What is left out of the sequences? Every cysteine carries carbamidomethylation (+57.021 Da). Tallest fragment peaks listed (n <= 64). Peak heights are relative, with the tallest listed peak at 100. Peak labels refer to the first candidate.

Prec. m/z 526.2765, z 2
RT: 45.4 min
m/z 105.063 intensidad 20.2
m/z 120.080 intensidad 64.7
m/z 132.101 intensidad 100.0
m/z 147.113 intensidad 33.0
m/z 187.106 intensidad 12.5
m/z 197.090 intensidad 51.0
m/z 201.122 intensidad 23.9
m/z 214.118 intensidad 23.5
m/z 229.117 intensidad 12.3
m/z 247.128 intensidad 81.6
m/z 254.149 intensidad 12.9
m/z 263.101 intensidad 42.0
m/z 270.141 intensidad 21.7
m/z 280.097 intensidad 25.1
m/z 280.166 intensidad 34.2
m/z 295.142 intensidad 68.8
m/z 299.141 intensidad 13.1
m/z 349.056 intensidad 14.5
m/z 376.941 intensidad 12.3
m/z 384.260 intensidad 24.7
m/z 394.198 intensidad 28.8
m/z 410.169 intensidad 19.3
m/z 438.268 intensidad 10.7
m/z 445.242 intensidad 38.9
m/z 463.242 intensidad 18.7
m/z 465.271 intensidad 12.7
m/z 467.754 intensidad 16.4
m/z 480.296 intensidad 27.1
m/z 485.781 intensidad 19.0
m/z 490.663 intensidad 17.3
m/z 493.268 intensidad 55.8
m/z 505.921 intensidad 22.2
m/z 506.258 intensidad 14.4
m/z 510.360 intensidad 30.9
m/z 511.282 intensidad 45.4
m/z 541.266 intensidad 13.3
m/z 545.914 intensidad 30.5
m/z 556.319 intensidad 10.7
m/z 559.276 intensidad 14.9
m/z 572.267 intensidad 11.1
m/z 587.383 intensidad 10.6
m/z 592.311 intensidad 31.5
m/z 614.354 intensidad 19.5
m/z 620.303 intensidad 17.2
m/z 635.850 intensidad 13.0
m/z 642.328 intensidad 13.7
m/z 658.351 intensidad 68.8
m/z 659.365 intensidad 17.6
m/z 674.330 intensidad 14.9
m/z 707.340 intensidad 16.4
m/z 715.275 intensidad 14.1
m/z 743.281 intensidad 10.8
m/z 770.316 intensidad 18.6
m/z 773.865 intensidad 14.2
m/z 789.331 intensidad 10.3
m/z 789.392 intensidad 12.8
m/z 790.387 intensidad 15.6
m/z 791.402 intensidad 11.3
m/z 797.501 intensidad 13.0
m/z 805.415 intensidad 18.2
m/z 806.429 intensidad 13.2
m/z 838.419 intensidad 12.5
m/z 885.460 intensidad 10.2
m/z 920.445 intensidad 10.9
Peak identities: 132.10 is y1 | 247.13 is y2 | 394.20 is y3 | 541.27 is y4 | 838.42 is y7 | 214.12 is b2 | 511.28 is b5 | 658.35 is b6 | 805.42 is b7 | 920.45 is b8 | 229.12 is y2-H2O | 197.09 is b2-NH3 | 493.27 is b5-H2O | 410.17 is internal FFD | 445.24 is internal PTVF | 592.31 is internal PTVFF | 707.34 is internal PTVFFD | 120.08 is imm(F)
Potential peptides:
* VNPTVFFDI, high
PTMs: none
Chemical formula: C51H74N10O14
Calculated monoisotopic mass: 1050.5386 Da
Precursor mass error: -0.1 ppm
Share of listed intensity explained: 44%
Backbone bonds with an ion: 5 of 8
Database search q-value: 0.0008
Source protein: Peptidyl-prolyl cis-trans isomerase A (PPIA, P62937)
Residues: 2-10
Species: Homo sapiens
Observed mass: 1050.538 Da
Cleavage: one end was not made by the enzyme

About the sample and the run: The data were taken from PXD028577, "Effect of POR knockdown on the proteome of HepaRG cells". Taxon: Homo sapiens. Recorded for this sample: strain: HepaRG; material: differentiated HepaRG cells. Enzyme: trypsin. Acquisition instrument: 6550 iFunnel Q-TOF LC/MS.